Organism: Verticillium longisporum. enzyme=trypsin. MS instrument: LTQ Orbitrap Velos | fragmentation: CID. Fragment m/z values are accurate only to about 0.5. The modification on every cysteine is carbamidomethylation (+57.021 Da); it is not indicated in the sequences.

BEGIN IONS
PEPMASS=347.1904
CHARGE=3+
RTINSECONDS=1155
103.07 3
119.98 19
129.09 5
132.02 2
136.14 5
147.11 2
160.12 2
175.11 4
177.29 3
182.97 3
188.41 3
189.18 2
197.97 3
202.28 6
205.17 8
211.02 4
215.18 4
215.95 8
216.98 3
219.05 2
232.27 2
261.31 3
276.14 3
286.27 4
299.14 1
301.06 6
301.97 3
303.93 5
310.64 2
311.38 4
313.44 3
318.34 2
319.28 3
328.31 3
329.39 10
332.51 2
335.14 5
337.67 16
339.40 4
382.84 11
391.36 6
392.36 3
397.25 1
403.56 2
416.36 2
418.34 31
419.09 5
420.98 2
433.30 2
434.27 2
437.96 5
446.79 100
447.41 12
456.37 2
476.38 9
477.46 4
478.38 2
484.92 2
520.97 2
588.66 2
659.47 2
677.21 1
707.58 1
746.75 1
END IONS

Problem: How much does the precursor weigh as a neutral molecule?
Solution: That works out to 1038.549 Da: (m/z − 1.00728) × 3.

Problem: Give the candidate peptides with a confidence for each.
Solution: FGASASKPFK - 99%

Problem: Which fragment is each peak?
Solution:
ion	m/z
y9²⁺	446.79
y8²⁺	418.34
immonium F	119.98
b9²⁺	447.41
y7²⁺	382.84
b2	205.17
y3	391.36
y6²⁺	339.40
y1	147.11

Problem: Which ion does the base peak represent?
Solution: Peak at m/z 446.79, assigned y9²⁺: the last 9 residues (GASASKPFK), charge 2+.

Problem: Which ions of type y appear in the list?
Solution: y1, y3, y6, y7, y8 and y9.